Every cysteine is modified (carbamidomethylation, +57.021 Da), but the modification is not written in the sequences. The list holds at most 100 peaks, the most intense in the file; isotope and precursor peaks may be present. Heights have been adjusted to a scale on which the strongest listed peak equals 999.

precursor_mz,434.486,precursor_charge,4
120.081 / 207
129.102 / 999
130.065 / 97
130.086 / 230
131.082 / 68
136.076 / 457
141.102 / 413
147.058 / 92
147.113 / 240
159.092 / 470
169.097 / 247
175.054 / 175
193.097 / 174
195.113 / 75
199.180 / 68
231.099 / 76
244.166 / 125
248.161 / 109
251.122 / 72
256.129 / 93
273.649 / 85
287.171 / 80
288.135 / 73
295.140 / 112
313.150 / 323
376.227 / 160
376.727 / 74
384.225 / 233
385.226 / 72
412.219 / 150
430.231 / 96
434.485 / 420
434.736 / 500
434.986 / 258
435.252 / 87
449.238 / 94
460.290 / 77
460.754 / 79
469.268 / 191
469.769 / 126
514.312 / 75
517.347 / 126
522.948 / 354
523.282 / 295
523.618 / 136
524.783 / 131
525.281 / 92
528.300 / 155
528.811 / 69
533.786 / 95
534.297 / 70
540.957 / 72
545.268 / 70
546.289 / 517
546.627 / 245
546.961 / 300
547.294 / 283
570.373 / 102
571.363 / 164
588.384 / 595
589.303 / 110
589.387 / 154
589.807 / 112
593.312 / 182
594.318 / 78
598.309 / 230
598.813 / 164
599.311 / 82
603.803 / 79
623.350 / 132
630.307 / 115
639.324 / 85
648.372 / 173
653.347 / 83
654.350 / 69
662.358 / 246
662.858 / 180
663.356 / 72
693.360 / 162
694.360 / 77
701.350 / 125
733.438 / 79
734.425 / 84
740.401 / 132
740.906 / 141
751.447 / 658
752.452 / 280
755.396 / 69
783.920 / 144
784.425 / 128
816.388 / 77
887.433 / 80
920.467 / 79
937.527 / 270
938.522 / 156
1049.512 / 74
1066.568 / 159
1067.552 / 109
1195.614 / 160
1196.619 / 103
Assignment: PASGVKEEWYARITK
Reliability: very high, 99%
Calculated mass: 1733.9101 Da
Explained intensity: 67%
From protein: General transcription factor II-I (GTF2I, P78347)
Observed mass: 1733.915 Da
Order not fixed by the main ion series: P1-A2, R12-I13
Fragment ions: 129.102 is y1-H2O; 130.086 is y1-NH3; 136.076 is Imm-Y; 141.102 is a2; 147.113 is y1; 159.092 is Imm-W; 169.097 is b2; 248.161 is y2; 256.129 is b3; 295.140 is b4-H2O; 313.150 is b4; 376.227 is y6^2+; 376.727 is y6^2+ 13C; 384.225 is a5; 385.226 is a5 13C; 412.219 is b5; 430.231 is parent-NH3^4+; 434.485 is parent^4+; 434.736 is parent^4+ 13C; 434.986 is parent^4+ 13C2; 460.754 is y7-NH3^2+; 469.268 is y7^2+; 469.769 is y7^2+ 13C; 517.347 is y4; 522.948 is y13^3+; 523.282 is y13^3+ 13C; 523.618 is y13^3+ 13C2; 524.783 is y8-H2O^2+; 525.281 is y8-H2O^2+ 13C; 533.786 is y8^2+; 570.373 is y5-H2O; 588.384 is y5; 589.303 is y9-H2O^2+; 589.387 is y5 13C; 589.807 is y9-H2O^2+ 13C; 598.309 is y9^2+; 598.813 is y9^2+ 13C; 599.311 is y9^2+ 13C2; 653.347 is y10-H2O^2+; 662.358 is y10^2+; 662.858 is y10^2+ 13C; 663.356 is y10^2+ 13C2; 733.438 is y6-H2O; 734.425 is y6-NH3; 740.401 is y12^2+; 740.906 is y12^2+ 13C; 751.447 is y6; 752.452 is y6 13C; 783.920 is y13^2+; 784.425 is y13^2+ 13C; 937.527 is y7; 1066.568 is y8; 1195.614 is y9; 1196.619 is y9 13C

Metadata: The material is from Homo sapiens. The sample: strain: U2OS; treatment: untreated; time: 0 h; extract: His10-SUMO-2 conjugate purification (denaturing). The peptides come from proteins digested with trypsin. For these spectra the fragmentation method was HCD.